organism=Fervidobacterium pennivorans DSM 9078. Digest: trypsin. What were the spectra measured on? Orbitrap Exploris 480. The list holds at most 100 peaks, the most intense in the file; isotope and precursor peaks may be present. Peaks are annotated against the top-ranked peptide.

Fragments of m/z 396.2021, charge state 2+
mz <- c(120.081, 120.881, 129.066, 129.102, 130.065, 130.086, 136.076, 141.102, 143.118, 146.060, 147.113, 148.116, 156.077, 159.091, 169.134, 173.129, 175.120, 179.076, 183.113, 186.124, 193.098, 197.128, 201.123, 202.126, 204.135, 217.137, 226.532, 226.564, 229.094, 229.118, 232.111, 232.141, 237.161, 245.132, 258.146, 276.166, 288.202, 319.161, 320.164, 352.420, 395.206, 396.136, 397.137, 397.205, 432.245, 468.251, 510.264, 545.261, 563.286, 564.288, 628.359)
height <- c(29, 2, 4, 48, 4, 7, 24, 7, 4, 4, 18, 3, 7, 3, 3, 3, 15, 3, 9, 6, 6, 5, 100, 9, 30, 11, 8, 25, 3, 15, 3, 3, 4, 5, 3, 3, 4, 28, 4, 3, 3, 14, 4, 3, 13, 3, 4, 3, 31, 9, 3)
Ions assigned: 147.113 [y1 +K] | 204.135 [y2 +G] | 319.161 [y3 +D] | 432.245 [y4 +I] | 563.286 [y5 +M] | 229.118 [b2 +DL] | 129.102 [y1-18] | 130.086 [y1-17] | 186.124 [y2-18] | 201.123 [a2] | 217.137 [int(LM-28)] | 245.132 [int(LM)] | 148.116 [y1+i] | 202.126 [a2+i] | 320.164 [y3+i] | 564.288 [y5+i]
Assignment: DLMIDGK (prob. 98%)
Mods: none; Chemical formula: C33H58N8O12S; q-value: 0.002; Order not shown by the fragments: D1-L2